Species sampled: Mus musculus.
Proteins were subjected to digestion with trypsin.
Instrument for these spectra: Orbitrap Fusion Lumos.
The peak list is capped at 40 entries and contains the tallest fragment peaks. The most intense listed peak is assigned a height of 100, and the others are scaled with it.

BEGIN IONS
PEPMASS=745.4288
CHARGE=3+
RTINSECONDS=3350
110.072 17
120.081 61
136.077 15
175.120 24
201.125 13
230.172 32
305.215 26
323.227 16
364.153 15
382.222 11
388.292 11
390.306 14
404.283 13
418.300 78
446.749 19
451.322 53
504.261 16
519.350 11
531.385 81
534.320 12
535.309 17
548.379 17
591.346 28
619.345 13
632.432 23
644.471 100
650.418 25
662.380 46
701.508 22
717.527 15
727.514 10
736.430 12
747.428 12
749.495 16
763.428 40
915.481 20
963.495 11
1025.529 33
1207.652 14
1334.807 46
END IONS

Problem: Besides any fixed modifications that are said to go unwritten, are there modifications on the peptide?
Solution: Yes, this peptide has a TMTpro tag on the N-terminus and a TMTpro tag on K16.

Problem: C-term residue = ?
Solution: Lysine (K)

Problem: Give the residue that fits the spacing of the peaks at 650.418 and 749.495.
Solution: They sit 99.077 apart, and that matches valine (V) (residue mass 99.068).

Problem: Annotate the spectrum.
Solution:
Imm-F: 120.08
cleaved tag: 305.22
internal TFD: 364.15
y1: 451.32
b3: 534.32
b4: 591.35
y3: 650.42
b5: 662.38
y10^2: 736.43
y4: 749.50
b6: 763.43
b8: 1025.53
b10-18: 1207.65

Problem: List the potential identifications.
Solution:
* (tmtpro)-SAAGATFDLSLFVAQK(tmtpro) (confident, 99%)

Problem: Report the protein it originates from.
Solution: Mitochondrial import receptor subunit TOM22 homolog (Tomm22, Q9CPQ3), residues 61 to 76.

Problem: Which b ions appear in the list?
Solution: b3, b4, b5, b6 and b8.

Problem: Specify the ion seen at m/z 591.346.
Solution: The m/z 591.346 peak is b4, meaning the first 4 residues (SAAG), charge 1+.

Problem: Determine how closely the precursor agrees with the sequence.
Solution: +1.9 ppm, based on a calculated m/z of 745.4274.